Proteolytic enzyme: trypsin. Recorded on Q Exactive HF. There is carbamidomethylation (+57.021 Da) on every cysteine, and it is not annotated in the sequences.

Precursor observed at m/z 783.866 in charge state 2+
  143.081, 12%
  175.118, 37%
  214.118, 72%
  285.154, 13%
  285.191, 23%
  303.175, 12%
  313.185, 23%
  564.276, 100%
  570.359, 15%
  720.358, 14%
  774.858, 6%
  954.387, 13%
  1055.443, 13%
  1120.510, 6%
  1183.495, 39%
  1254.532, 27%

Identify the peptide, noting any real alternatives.
AAAVAGATGM(+15.99)ADPYER (confident)

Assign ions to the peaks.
[(175.118, "y1"), (564.276, "y4"), (954.387, "y8"), (1055.443, "y9"), (1183.495, "y11"), (1254.532, "y12"), (143.081, "b2"), (214.118, "b3"), (313.185, "b4"), (285.191, "a4"), (774.858, "parent-H2O^2")]

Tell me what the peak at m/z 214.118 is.
m/z 214.118 is b3: the first 3 residues (AAA), charge 1+.

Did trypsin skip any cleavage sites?
Zero missed sites.